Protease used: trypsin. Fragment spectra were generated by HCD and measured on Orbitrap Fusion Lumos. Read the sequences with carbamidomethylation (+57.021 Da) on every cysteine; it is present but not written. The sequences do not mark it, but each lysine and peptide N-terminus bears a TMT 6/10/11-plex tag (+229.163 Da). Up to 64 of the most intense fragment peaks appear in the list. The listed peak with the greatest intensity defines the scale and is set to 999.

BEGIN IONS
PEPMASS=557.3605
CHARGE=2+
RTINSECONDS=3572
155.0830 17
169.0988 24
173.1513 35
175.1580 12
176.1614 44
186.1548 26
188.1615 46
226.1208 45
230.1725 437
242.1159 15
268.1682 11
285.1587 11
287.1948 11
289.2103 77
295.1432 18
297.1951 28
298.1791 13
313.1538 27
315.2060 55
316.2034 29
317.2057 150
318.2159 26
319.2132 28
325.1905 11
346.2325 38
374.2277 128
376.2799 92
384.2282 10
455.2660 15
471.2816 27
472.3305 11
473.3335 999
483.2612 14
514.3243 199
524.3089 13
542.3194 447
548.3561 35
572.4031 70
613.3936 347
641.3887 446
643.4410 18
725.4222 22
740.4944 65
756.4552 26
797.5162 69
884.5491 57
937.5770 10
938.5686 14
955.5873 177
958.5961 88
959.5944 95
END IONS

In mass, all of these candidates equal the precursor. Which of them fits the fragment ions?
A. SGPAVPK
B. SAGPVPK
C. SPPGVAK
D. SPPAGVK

SGPAVPK, listed as A. Matches among the b and y ions: 11 for A, 7 for B, 3 for C and 3 for D.

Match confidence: very strong
Labelled peaks: 473.33 y2 | 542.32 b4 | 641.39 b5 | 230.17 tag ion | 613.39 a5 | 514.32 a4 | 317.21 b1 | 374.23 b2 | 376.28 y1 | 289.21 a1 | 572.40 y3 | 797.52 y6 | 740.49 y5 | 226.12 internal-GPA | 346.23 a2 | 548.36 precursor-18(2+) | 471.28 b3 | 169.10 internal-PA | 643.44 y4 | 155.08 internal-GP | 524.31 b4-18 | 268.17 internal-PAV | 325.19 internal-GPAV